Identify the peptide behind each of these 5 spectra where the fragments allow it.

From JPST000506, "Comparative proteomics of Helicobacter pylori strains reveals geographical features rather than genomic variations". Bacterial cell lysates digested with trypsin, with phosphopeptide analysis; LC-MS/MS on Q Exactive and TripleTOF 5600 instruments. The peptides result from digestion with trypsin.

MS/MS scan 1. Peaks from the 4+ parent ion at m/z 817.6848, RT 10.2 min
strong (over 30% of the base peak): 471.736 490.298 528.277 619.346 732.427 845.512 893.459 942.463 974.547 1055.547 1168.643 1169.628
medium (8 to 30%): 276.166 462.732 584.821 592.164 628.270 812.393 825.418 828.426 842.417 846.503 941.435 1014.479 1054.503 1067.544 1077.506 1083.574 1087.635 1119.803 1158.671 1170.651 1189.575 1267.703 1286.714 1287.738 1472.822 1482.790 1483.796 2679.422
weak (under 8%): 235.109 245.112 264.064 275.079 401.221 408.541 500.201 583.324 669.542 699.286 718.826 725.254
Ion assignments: y2+ = 276.166, y4+ = 490.298, y5+ = 619.346, y6+ = 732.427, y7+ = 845.512, y8+ = 974.547, y9+ = 1087.635, y10+ = 1158.671, y11+ = 1286.714, y16++ = 893.459, b7+ = 828.426, b8+ = 942.463, b8++ = 471.736, b9+ = 1055.547, b9++ = 528.277, b10+ = 1168.643, b10++ = 584.821, b11+ = 1267.703, b13+ = 1482.790, b8-H2O++ = 462.732, internal PDTGE = 500.201, b13+ iso1 = 1483.796
Sequence: [Carbamidomethyl]-RLGVDTENLLVSQPDTGEQALEILETITR (confidence 25%); else RLGVDTE[Carbamidomethyl]NLLVSQPDTGEQALEILETITR (confidence 20%); else RLGVD[Carbamidomethyl]TENLLVSQPDTGEQALEILETITR (confidence 10%)
These differ only in where the modification sits.

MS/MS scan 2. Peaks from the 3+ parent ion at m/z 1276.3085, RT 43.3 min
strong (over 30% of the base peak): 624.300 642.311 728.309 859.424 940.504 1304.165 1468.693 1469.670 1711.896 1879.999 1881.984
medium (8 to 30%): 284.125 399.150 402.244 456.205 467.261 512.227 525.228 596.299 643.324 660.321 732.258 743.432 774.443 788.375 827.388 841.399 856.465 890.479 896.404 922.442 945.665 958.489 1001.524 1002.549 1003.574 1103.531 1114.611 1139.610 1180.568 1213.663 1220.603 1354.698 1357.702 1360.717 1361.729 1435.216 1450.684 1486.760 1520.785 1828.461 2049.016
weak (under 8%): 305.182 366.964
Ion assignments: y3+ = 402.244, y7+ = 774.443, y9+ = 1002.549, y10+ = 1139.610, y12+ = 1357.702, y16+ = 1711.896, y16++ = 856.465, y18+ = 1879.999, y18++ = 940.504, y25++ = 1304.165, y27++ = 1435.216, b7+ = 660.321, b8+ = 788.375, b9+ = 859.424, b10+ = 958.489, b12+ = 1220.603, b5-H2O+ = 456.205, b7-H2O+ = 642.311, b9-H2O+ = 841.399, b11-H2O+ = 1103.531, internal PAD = 284.125, internal PADD = 399.150
Sequence: N[Deamidated]GSITSVQAVYVPADDLTDPAPASVFAHLDATTVLNR (confidence 90%)

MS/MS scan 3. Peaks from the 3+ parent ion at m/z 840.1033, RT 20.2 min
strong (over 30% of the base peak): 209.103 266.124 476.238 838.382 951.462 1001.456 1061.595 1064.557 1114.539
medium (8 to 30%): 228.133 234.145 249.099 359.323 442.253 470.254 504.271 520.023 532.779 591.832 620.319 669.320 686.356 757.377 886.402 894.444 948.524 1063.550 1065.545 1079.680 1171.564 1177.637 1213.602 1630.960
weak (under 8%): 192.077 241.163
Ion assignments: y2+ = 234.145, y7+ = 757.377, y9+ = 1001.456, y10+ = 1114.539, y11+ = 1213.602, b2+ = 266.124, b7+ = 838.382, b8+ = 951.462, b8++ = 476.238, b9+ = 1064.557, b9++ = 532.779, b10+ = 1177.637, internal NL = 228.133
Sequence: AH[Carbamidomethyl]PDVFNLLLQVLDEGHLTDSK (confidence 25%)

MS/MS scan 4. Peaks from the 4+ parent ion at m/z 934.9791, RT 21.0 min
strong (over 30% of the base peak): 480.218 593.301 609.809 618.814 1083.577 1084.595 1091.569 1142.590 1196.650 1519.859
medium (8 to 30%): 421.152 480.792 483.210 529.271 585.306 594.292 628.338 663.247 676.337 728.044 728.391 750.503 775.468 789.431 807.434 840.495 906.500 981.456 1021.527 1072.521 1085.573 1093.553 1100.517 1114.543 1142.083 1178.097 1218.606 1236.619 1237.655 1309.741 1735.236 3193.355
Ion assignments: y5+ = 529.271, y6+ = 628.338, y8+ = 840.495, y11+ = 1083.577, y12+ = 1196.650, y13+ = 1309.741, y15+ = 1519.859, y20++ = 1091.569, y20+++ = 728.044, y21++ = 1142.083, b4+ = 480.218, b5+ = 593.301, b7+ = 807.434, b8+ = 906.500, b9+ = 1021.527, b11+ = 1236.619, b11++ = 618.814, b6-H2O+ = 676.337, b7-H2O+ = 789.431, b11-H2O+ = 1218.606, b11-H2O++ = 609.809, b19-H2O++ = 1100.517, internal PYC[Carbamidomethyl] = 421.152
Sequence: DH[Carbamidomethyl]GLLTIVDNTFATPYC[Carbamidomethyl]QNPLLLGADIVVHSGTK (confidence 25%); else [Carbamidomethyl]-DHGLLTIVDNTFATPYC[Carbamidomethyl]QNPLLLGADIVVHSGTK (confidence 5%); else D[Carbamidomethyl]HGLLTIVDNTFATPYC[Carbamidomethyl]QNPLLLGADIVVHSGTK (confidence 5%)
These differ only in where the modification sits.

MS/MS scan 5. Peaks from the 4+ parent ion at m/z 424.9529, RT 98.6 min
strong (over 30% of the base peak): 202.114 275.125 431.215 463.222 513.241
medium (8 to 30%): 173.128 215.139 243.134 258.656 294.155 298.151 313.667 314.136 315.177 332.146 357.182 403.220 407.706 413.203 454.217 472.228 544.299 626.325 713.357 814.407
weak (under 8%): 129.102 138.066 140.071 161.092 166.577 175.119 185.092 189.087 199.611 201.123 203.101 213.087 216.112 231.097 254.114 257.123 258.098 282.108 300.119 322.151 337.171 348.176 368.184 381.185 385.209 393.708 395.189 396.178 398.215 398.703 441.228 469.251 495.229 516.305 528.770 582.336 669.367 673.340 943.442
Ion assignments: -
Sequence: unknown